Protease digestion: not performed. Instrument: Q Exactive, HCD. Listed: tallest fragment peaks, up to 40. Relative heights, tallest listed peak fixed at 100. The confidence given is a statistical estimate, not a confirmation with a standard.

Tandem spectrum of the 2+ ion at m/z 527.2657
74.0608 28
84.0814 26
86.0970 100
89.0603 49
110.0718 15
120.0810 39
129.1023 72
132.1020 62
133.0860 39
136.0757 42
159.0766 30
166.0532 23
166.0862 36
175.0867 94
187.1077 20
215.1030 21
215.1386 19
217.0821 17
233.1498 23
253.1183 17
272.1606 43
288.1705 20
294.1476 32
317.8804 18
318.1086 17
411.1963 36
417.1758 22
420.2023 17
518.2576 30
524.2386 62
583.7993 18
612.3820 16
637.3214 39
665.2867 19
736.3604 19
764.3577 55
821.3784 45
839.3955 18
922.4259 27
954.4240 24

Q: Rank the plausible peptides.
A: TERDYVGTL (99%)

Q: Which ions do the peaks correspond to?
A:
132.1020 → y1
233.1498 → y2
665.2867 → b5
764.3577 → b6
821.3784 → b7
411.1963 → b7++
922.4259 → b8
215.1386 → y2-H2O
272.1606 → y3-H2O
74.0608 → a1
736.3604 → a6
518.2576 → p-H2O++
86.0970 → immonium L/I
136.0757 → immonium Y

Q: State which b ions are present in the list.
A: b5, b6, b7 and b8.